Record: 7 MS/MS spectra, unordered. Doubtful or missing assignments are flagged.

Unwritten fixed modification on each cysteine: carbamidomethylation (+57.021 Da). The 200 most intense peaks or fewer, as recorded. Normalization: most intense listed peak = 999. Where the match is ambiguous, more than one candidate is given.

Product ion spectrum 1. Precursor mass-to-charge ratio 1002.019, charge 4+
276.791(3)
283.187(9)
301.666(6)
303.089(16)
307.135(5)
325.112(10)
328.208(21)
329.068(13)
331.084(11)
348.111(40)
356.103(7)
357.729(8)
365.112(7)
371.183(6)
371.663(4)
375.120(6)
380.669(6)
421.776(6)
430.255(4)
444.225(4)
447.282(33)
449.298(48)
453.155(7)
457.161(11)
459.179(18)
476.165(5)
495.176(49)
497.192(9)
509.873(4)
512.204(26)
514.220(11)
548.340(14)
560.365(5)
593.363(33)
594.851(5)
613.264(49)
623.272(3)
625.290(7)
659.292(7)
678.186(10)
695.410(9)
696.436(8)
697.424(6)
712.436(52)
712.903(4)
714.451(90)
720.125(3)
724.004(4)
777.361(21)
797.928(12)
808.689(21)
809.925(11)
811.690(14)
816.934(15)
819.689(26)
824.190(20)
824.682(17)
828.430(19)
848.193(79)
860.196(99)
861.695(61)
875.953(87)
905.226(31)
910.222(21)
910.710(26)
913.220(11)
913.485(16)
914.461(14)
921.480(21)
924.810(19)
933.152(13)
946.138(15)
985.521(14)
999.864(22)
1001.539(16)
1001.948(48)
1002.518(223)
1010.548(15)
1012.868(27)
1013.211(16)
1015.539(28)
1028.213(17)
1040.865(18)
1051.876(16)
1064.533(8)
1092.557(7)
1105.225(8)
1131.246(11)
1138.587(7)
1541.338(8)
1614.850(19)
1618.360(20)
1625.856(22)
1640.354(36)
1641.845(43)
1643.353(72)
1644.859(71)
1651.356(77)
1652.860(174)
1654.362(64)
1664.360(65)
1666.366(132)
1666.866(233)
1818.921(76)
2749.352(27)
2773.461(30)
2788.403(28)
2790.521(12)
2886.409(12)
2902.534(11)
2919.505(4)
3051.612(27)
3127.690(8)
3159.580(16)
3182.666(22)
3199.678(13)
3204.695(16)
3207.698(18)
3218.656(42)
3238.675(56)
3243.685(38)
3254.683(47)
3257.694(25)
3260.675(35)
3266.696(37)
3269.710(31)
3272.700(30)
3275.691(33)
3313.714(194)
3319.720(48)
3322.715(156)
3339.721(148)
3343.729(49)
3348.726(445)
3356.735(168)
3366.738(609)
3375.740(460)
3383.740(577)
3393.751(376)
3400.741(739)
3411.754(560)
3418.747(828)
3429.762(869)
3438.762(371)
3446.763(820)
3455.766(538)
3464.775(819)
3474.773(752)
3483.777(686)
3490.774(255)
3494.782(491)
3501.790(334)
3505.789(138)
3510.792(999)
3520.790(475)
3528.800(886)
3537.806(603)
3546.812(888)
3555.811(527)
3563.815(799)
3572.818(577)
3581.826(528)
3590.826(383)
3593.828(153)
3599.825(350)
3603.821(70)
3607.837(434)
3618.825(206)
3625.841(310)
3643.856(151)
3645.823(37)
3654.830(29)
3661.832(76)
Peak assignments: nothing assigned
Top hit: unassigned

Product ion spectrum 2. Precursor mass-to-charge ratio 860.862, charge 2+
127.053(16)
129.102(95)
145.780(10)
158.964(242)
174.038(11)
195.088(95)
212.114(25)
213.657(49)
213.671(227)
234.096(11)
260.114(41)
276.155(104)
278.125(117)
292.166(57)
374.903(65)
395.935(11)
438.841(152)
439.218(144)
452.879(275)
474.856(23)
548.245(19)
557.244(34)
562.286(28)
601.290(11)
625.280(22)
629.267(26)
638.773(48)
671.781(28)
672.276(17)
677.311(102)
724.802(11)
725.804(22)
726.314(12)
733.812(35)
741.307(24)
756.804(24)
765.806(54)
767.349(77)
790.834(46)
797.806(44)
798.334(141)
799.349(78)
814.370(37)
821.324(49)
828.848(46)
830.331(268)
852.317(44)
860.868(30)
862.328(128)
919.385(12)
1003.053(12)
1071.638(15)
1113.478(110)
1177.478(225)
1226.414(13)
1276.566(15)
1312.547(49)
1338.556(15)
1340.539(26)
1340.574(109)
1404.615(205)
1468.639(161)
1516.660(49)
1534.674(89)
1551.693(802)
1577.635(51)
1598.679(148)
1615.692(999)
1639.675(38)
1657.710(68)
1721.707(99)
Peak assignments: nothing assigned
Top hit: unassigned

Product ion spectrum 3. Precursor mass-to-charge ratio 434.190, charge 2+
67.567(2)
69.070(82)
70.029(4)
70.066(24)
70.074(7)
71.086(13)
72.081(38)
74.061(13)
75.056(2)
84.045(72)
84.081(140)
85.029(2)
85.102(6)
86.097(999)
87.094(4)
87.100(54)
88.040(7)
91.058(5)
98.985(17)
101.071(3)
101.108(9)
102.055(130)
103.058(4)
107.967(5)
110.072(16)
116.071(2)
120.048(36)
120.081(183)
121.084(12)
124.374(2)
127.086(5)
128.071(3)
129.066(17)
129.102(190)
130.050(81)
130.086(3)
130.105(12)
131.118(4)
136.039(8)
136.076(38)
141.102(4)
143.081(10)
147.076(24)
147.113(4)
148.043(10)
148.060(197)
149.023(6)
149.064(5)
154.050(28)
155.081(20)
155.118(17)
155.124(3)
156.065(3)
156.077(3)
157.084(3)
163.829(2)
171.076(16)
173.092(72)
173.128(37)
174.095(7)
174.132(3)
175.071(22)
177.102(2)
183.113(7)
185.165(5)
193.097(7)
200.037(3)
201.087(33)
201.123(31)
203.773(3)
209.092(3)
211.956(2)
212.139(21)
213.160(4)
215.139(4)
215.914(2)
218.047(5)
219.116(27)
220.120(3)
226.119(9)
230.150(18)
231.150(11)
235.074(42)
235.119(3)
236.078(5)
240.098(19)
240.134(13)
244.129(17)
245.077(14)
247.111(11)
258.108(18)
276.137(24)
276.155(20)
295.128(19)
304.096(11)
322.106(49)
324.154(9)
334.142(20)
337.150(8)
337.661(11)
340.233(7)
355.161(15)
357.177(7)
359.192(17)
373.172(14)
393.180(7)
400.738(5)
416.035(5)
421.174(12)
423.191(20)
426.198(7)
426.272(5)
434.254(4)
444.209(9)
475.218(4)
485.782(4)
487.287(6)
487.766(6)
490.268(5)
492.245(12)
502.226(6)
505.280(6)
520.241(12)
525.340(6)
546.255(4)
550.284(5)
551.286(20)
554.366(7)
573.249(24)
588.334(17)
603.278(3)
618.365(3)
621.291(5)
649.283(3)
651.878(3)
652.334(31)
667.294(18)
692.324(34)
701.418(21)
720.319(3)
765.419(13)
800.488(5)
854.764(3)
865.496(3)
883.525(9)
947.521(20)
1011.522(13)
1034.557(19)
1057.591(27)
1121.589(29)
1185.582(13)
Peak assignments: nothing assigned
Top hit: no reliable match

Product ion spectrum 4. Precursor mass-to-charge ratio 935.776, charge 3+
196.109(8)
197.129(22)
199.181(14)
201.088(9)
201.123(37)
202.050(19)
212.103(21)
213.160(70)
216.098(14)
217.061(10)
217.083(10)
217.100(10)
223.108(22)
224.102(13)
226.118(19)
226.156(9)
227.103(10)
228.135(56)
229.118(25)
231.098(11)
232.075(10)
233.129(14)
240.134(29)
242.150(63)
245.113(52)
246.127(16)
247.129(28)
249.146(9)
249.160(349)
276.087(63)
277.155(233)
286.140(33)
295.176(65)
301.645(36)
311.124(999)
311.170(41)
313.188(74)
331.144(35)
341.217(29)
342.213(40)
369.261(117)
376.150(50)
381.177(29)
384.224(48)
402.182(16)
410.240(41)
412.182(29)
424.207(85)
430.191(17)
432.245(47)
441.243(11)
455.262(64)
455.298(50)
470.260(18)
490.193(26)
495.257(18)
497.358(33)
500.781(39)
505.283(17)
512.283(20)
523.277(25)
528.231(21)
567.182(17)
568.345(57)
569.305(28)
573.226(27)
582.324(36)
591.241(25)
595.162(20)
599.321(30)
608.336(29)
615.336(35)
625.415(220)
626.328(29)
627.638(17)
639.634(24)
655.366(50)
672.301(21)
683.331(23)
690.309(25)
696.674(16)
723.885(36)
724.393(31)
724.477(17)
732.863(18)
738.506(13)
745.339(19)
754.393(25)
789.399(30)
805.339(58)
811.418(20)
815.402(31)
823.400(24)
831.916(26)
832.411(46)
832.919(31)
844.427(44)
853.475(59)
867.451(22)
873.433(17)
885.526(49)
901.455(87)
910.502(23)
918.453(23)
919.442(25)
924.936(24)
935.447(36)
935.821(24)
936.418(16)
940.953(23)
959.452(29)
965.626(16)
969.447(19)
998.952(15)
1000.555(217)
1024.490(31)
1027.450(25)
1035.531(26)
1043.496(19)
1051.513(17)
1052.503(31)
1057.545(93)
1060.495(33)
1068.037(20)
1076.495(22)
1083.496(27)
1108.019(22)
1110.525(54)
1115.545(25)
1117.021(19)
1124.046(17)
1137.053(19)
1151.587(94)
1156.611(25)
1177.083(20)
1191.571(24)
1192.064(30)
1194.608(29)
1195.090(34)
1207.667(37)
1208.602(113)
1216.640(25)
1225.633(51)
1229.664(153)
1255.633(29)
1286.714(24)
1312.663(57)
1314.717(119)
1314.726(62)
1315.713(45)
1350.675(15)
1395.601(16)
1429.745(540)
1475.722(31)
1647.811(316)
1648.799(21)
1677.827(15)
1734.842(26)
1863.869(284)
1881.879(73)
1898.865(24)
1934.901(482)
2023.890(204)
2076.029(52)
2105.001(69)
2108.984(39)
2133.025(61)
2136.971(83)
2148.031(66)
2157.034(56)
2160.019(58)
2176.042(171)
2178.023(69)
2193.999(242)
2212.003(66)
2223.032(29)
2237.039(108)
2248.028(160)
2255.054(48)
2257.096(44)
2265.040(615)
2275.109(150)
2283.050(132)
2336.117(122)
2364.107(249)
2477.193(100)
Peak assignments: 311.124 = y2, 424.207 = y3, 523.277 = y4, 1110.525 = y9, 213.160 = b2, 369.261 = b3, 497.358 = b4, 625.415 = b5, 885.526 = b7, 1000.555 = b8, 500.781 = b8^2+, 1881.879 = b14, 2212.003 = b17, 2283.050 = b18, 1191.571 = b19^2+, 599.321 = b10-98^2+, 1863.869 = b14-18, 2023.890 = b15-18, 2136.971 = b16-18, 2193.999 = b17-18, 2265.040 = b18-18, 2364.107 = b19-18, 2477.193 = b20-18, 2255.054 = a18, 228.135 = internal-GAV, 242.150 = internal-LGA, 331.144 = internal-CLG, 341.217 = internal-LGAV, 376.150 = internal-PYD, 402.182 = internal-CLGA, 490.193 = internal-PYDN, 1192.064 = b19^2+ iso1
Top hit: VIRKQPYDNT[Phospho]VDWWCLGAVLYE
Est. probability: 95%
Other candidates: VIRKQPYDNTVDWWCLGAVLY[Phospho]E (confidence 5%)
These differ only in where the modification sits.
Formula: C126H186N31O38PS
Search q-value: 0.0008

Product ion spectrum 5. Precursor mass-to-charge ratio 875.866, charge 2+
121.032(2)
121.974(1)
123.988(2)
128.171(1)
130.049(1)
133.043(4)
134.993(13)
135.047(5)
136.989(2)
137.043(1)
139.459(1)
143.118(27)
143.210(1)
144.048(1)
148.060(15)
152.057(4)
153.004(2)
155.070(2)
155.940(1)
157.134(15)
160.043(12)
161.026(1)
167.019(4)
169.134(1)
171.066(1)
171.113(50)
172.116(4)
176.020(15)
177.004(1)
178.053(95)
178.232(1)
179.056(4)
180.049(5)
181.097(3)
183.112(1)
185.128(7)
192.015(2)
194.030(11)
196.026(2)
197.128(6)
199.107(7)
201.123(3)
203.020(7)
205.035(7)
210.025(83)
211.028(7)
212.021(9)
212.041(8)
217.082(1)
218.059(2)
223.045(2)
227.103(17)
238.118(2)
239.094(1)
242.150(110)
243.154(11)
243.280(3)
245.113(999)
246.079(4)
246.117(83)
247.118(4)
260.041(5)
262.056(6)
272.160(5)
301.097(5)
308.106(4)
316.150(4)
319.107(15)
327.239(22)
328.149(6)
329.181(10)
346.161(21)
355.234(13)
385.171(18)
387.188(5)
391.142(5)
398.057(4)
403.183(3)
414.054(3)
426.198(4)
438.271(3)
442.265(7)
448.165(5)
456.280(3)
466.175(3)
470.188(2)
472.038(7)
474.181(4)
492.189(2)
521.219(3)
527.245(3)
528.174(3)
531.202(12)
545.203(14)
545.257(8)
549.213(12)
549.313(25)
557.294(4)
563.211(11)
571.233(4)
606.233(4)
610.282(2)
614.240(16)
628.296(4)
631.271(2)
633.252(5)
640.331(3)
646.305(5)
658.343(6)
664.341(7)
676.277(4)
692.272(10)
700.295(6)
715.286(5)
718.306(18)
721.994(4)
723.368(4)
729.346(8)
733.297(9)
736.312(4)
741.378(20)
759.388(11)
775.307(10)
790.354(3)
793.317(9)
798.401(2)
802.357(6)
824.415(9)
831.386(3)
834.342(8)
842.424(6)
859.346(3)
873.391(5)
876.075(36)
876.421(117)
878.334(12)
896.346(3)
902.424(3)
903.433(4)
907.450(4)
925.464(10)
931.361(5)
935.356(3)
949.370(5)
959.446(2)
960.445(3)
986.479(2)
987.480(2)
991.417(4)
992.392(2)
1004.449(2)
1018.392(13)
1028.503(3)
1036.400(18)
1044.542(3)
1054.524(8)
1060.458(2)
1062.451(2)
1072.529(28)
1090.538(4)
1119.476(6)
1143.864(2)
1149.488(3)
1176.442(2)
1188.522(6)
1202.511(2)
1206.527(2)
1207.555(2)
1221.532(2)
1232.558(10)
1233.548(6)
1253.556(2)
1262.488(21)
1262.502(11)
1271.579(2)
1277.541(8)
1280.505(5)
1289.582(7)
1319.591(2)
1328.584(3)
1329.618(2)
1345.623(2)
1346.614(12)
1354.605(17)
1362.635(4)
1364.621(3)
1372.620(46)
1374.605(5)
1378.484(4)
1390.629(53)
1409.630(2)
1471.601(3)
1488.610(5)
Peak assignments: 148.060 = y1, 245.113 = y2, 346.161 = y3, 403.183 = y4, 563.211 = y5, 171.113 = b2, 242.150 = b3, 355.234 = b4, 442.265 = b5, 557.294 = b6, 658.343 = b7, 759.388 = b8, 1188.522 = b11, 130.049 = y1-18, 227.103 = y2-18, 328.149 = y3-18, 385.171 = y4-18, 545.203 = y5-18, 692.272 = y6-18, 793.317 = y7-98, 1378.484 = y12-18, 640.331 = b7-18, 741.378 = b8-18, 842.424 = b9-18, 1090.538 = b11-98, 1488.610 = b14-18, 143.118 = a2, 327.239 = a4, 157.134 = internal-IA-28, 181.097 = internal-TP-18, 183.112 = internal-IS-18, 185.128 = internal-IA, 199.107 = internal-TP, 201.123 = internal-IS, 217.082 = internal-DT, 218.059 = internal-CG, 272.160 = internal-AIS, 301.097 = internal-CGT-18, 308.106 = internal-FC, 316.150 = internal-ISD, 319.107 = internal-CGT, 387.188 = internal-AISD, 466.175 = internal-FCGT, 133.043 = immonium C(cam), 172.116 = b2 iso1, 243.154 = b3 iso1, 246.117 = y2 iso1, 247.118 = y2 iso2
Top hit: GIAISDTTTT[Phospho]FCGTPE
Est. probability: 45%
Other candidates: GIAISDTTT[Phospho]TFCGTPE (confidence 40%); other (confidence 15%)
These differ only in where the modification sits.

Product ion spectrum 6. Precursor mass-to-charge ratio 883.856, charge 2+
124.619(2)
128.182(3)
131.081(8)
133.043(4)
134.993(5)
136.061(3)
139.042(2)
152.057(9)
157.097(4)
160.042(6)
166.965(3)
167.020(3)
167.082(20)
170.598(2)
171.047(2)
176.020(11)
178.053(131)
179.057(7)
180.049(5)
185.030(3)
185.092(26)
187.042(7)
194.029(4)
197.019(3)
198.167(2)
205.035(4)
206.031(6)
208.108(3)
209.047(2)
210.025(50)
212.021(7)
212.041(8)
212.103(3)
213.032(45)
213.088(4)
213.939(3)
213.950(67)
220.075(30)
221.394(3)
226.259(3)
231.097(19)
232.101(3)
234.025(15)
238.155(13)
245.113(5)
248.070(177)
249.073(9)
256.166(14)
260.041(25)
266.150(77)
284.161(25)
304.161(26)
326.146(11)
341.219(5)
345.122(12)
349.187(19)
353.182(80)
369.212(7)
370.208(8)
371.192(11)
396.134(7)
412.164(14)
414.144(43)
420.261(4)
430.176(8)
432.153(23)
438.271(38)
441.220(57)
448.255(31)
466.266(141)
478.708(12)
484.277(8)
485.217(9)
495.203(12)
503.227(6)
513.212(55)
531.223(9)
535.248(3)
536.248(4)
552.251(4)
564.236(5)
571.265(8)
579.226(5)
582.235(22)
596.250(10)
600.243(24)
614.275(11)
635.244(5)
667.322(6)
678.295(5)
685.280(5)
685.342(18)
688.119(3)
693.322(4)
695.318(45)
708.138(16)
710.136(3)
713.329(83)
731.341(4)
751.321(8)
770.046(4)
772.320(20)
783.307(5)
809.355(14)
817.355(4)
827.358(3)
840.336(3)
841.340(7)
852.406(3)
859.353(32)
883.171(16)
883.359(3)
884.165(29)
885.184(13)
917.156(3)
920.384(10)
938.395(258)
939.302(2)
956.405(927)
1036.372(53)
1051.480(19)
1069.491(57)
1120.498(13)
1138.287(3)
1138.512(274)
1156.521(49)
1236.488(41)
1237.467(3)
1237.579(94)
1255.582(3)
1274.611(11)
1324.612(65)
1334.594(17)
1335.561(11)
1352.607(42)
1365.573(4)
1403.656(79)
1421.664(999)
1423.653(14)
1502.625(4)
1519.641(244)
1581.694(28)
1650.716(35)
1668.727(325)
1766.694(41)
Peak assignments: 304.161 = y2, 441.220 = y3, 772.320 = y6, 859.353 = y7, 430.176 = y7^2+, 956.405 = y8, 478.708 = y8^2+, 1069.491 = y9, 535.248 = y9^2+, 1236.488 = y10, 1335.561 = y11, 1519.641 = y13, 840.336 = y14^2+, 248.070 = b2, 345.122 = b3, 432.153 = b4, 531.223 = b5, 552.251 = y4-18, 841.340 = y7-18, 938.395 = y8-18, 1051.480 = y9-18, 1138.512 = y10-98, 1237.579 = y11-98, 1324.612 = y12-98, 1421.664 = y13-98, 1502.625 = y13-17, 751.321 = y13-18^2+, 1581.694 = y14-98, 414.144 = b4-18, 513.212 = b5-18, 600.243 = b6-98, 713.329 = b7-98, 1365.573 = b13-98, 220.075 = a2, 503.227 = a5, 1766.694 = prec, 157.097 = internal-PS-28, 167.082 = internal-PS-18, 185.092 = internal-PS, 266.150 = internal-PSV-18, 284.161 = internal-PSV, 133.043 = immonium C(cam), 249.073 = b2 iso1
Top hit: SCPSVS[Phospho]IPSSDEHRE
Est. probability: 99%
Formula: C67H108N21O31PS
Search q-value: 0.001

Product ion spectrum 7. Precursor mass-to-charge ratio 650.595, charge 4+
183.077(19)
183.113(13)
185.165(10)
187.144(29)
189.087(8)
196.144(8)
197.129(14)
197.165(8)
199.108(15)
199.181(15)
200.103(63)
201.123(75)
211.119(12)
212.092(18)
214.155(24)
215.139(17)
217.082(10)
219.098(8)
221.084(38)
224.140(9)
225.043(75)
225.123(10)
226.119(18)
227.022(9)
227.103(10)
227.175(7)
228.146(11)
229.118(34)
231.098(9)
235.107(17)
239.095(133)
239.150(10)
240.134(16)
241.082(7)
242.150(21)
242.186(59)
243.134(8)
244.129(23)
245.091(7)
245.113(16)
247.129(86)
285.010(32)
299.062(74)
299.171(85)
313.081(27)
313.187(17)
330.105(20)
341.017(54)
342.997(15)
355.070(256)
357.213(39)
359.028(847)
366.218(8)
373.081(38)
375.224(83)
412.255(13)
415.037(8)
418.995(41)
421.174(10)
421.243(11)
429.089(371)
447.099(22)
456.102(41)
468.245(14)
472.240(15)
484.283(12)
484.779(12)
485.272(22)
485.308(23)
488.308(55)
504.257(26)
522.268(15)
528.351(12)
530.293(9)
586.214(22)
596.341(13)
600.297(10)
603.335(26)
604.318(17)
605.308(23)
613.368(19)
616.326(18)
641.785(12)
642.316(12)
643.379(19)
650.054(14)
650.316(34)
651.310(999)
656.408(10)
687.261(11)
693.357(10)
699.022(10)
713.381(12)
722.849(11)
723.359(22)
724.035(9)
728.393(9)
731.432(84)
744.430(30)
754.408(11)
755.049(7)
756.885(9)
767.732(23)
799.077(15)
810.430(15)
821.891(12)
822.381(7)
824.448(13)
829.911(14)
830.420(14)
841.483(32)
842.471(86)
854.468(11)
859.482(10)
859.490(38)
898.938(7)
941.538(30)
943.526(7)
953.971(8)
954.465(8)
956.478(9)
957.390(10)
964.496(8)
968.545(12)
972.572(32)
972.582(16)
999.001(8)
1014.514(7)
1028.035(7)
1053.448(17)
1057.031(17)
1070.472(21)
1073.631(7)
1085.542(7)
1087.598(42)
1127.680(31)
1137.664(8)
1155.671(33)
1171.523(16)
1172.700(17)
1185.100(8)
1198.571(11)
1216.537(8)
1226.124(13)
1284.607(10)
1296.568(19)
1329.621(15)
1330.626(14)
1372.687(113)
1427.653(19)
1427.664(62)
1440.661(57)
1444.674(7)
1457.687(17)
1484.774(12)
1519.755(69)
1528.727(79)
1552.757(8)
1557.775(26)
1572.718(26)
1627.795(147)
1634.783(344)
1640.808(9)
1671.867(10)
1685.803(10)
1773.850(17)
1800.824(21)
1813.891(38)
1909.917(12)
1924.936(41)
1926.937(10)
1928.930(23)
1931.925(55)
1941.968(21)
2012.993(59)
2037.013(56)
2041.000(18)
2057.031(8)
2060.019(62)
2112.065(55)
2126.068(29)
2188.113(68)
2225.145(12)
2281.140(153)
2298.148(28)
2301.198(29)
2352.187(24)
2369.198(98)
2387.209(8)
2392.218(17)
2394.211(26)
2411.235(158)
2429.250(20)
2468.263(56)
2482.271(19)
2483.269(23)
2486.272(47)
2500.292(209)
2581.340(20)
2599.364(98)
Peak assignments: nothing assigned
Top hit: unidentified

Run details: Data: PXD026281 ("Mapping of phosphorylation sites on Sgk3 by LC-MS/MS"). Origin (species): Homo sapiens. Proteins were subjected to digestion with Glu-C. Mass spectrometer used: Q Exactive. These are deconvoluted peaks, so an ion of higher charge, the precursor included, can appear at its 1+ m/z.